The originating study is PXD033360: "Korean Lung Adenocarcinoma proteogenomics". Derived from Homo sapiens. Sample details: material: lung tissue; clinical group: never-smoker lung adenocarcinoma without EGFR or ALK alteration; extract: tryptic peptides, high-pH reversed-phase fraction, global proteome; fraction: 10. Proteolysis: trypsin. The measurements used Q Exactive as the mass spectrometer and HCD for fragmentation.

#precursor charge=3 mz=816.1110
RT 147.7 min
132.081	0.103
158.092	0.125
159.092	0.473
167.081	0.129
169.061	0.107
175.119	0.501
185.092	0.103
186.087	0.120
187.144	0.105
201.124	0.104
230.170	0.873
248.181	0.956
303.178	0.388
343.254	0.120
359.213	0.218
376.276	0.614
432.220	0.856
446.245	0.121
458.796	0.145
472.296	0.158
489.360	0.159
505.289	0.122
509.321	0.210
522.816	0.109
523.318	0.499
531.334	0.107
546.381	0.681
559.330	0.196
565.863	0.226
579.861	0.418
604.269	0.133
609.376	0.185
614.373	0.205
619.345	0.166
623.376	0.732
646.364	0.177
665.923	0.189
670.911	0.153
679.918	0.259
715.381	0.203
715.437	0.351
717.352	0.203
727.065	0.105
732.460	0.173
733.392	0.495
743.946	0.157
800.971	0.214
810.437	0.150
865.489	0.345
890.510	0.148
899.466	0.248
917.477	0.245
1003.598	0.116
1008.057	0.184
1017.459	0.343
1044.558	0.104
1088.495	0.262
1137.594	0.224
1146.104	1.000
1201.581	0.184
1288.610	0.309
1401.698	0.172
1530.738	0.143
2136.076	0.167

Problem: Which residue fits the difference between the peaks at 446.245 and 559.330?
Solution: Taking the difference yields 113.085, in agreement with leucine or isoleucine (L/I), residue mass 113.084.

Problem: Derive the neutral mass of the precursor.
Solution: Multiplying (m/z − 1.00728) by 3 gives a neutral mass of 2445.311 Da.

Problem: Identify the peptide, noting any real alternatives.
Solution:
* [TMT6plex]-ESLK[TMT6plex]ELSLAGNELGDEGAR: near certain, 99%

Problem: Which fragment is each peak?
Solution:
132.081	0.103 unassigned
158.092	0.125 y1-NH3
159.092	0.473 unassigned
167.081	0.129 unassigned
169.061	0.107 unassigned
175.119	0.501 y1
185.092	0.103 unassigned
186.087	0.120 unassigned
187.144	0.105 unassigned
201.124	0.104 SL internal
230.170	0.873 whole tag
248.181	0.956 unassigned
303.178	0.388 y3
343.254	0.120 unassigned
359.213	0.218 b1
376.276	0.614 unassigned
432.220	0.856 y4
446.245	0.121 b2
458.796	0.145 b4²⁺
472.296	0.158 unassigned
489.360	0.159 unassigned
505.289	0.122 unassigned
509.321	0.210 unassigned
522.816	0.109 unassigned
523.318	0.499 b5²⁺
531.334	0.107 a3
546.381	0.681 unassigned
559.330	0.196 b3
565.863	0.226 unassigned
579.861	0.418 b6²⁺
604.269	0.133 y6
609.376	0.185 unassigned
614.373	0.205 b7-H2O²⁺
619.345	0.166 unassigned
623.376	0.732 b7²⁺
646.364	0.177 unassigned
665.923	0.189 unassigned
670.911	0.153 b8-H2O²⁺
679.918	0.259 b8²⁺
715.381	0.203 unassigned
715.437	0.351 b9²⁺
717.352	0.203 y7
727.065	0.105 unassigned
732.460	0.173 unassigned
733.392	0.495 unassigned
743.946	0.157 b10²⁺
800.971	0.214 b11²⁺
810.437	0.150 precursor-NH3³⁺
865.489	0.345 b12²⁺
890.510	0.148 unassigned
899.466	0.248 unassigned
917.477	0.245 unassigned
1003.598	0.116 unassigned
1008.057	0.184 b15²⁺
1017.459	0.343 y10
1044.558	0.104 y18²⁺
1088.495	0.262 y11
1137.594	0.224 unassigned
1146.104	1.000 unassigned
1201.581	0.184 y12
1288.610	0.309 y13
1401.698	0.172 y14
1530.738	0.143 y15
2136.076	0.167 unassigned